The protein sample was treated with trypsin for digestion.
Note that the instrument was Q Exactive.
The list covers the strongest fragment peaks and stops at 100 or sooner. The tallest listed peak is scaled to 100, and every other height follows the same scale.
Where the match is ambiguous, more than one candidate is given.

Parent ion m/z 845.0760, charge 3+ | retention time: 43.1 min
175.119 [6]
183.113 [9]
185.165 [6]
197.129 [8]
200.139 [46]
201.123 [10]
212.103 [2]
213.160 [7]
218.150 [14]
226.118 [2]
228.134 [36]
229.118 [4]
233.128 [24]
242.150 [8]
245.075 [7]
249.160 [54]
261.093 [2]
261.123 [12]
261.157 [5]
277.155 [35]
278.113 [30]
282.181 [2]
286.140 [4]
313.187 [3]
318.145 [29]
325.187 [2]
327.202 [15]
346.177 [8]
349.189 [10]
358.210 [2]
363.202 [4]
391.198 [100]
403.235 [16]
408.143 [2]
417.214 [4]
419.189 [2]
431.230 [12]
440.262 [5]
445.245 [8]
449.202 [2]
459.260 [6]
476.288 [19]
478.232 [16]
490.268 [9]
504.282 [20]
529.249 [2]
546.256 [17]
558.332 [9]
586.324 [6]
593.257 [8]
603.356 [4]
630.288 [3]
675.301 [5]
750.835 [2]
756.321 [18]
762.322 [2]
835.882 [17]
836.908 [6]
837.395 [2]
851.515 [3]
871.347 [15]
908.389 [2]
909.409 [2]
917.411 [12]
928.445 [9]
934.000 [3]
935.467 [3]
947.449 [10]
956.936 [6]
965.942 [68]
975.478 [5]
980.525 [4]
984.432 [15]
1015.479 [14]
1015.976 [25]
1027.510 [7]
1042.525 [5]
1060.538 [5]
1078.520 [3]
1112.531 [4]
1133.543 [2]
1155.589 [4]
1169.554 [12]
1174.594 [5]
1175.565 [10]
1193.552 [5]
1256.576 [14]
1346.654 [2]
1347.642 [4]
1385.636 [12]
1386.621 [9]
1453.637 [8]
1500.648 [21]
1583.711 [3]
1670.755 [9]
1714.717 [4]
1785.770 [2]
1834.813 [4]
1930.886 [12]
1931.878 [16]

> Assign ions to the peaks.
y2 218.150, y3 349.189, y4 478.232, y5 593.257, y6 756.321, y7 871.347, y8 984.432, y9 1112.531, y10 1169.554, y11 1256.576, y12 1385.636, y13 1500.648, y13^2+ 750.835, y15 1670.755, y15^2+ 835.882, y16^2+ 917.411, y17 1930.886, y17^2+ 965.942, y18^2+ 1015.479, b2 277.155, b3 391.198, b4 504.282, b5 603.356, y2-H2O 200.139, y2-NH3 201.123, y17-H2O^2+ 956.936, b5-NH3 586.324, b12-H2O 1346.654, b12-NH3 1347.642, a2 249.160, a3 363.202, a4 476.288, internal IV-CO 185.165, internal VP 197.129, internal IV 213.160, internal NI 228.134, internal ID 229.118, internal PY-CO 233.128, internal DE 245.075, internal PY 261.123, internal YN 278.113, internal GID 286.140, internal PYG 318.145, internal NIV 327.202, internal YDE 408.143, internal VPYG 417.214, internal PYGI 431.230, internal YGID 449.202, internal YNIV 490.268, internal PYGID 546.256, internal PYGIDE 675.301, y18^2+ 13C 1015.976, y17 13C 1931.878

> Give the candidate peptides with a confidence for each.
LYNIVPYGIDESGKIDYDEMAK
Estimated confidence: confident, 99%
Alternatives: -

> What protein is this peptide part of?
Serine hydroxymethyltransferase (glyA, P0A2E1, Salmonella typhimurium), residues 139 to 160 (other genes whose proteins hold it: 3).

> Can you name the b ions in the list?
b2, b3, b4 and b5.

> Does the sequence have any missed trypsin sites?
1 missed, following K14.

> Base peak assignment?
m/z 391.198 corresponds to b3, i.e. the first 3 residues (LYN), charge 1+.